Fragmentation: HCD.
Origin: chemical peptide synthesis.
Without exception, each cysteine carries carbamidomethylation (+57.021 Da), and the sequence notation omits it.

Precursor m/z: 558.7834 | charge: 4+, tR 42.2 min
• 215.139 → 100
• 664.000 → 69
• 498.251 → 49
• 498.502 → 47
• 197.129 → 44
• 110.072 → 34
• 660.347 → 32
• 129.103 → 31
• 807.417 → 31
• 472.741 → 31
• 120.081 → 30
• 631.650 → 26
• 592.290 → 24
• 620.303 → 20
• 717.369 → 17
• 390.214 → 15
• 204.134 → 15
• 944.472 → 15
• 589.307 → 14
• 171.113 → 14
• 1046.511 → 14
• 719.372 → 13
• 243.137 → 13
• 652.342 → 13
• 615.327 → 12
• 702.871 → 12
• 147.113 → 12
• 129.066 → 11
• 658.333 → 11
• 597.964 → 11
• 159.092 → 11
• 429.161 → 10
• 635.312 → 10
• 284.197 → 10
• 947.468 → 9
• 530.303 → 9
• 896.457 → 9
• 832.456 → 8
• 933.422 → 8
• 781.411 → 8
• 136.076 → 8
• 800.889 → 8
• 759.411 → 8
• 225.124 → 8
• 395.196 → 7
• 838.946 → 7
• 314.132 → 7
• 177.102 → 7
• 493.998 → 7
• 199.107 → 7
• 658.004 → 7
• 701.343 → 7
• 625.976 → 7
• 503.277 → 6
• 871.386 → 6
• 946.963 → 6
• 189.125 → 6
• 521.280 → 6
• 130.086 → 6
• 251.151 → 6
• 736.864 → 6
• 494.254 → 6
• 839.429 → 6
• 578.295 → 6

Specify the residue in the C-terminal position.
K (lysine).

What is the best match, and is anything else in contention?
EIPTDDKGFTAIHFAAQWGK
Posterior probability: 99%

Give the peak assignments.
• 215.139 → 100 a2
• 664.000 → 69 y18³⁺
• 498.251 → 49 y18⁴⁺
• 498.502 → 47 y18⁴⁺ iso1
• 197.129 → 44 unassigned
• 110.072 → 34 imm. H
• 660.347 → 32 y6
• 129.103 → 31 y1-H2O
• 807.417 → 31 y7
• 472.741 → 31 y8²⁺
• 120.081 → 30 imm. F
• 631.650 → 26 y17³⁺
• 592.290 → 24 unassigned
• 620.303 → 20 unassigned
• 717.369 → 17 y13²⁺
• 390.214 → 15 y3
• 204.134 → 15 y2
• 944.472 → 15 y8
• 589.307 → 14 y5
• 171.113 → 14 internal-PT-CO
• 1046.511 → 14 unassigned
• 719.372 → 13 unassigned
• 243.137 → 13 b2
• 652.342 → 13 unassigned
• 615.327 → 12 y11²⁺
• 702.871 → 12 unassigned
• 147.113 → 12 y1
• 129.066 → 11 unassigned
• 658.333 → 11 unassigned
• 597.964 → 11 y16³⁺
• 159.092 → 11 imm. W
• 429.161 → 10 internal-PTDD
• 635.312 → 10 unassigned
• 284.197 → 10 unassigned
• 947.468 → 9 y17²⁺ iso1
• 530.303 → 9 unassigned
• 896.457 → 9 y16²⁺
• 832.456 → 8 unassigned
• 933.422 → 8 unassigned
• 781.411 → 8 y14²⁺
• 136.076 → 8 unassigned
• 800.889 → 8 unassigned
• 759.411 → 8 unassigned
• 225.124 → 8 b2-H2O
• 395.196 → 7 unassigned
• 838.946 → 7 unassigned
• 314.132 → 7 unassigned
• 177.102 → 7 unassigned
• 493.998 → 7 unassigned
• 199.107 → 7 internal-PT
• 658.004 → 7 unassigned
• 701.343 → 7 unassigned
• 625.976 → 7 unassigned
• 503.277 → 6 unassigned
• 871.386 → 6 unassigned
• 946.963 → 6 y17²⁺
• 189.125 → 6 unassigned
• 521.280 → 6 y14³⁺
• 130.086 → 6 y1-NH3
• 251.151 → 6 internal-IH
• 736.864 → 6 unassigned
• 494.254 → 6 unassigned
• 839.429 → 6 unassigned
• 578.295 → 6 unassigned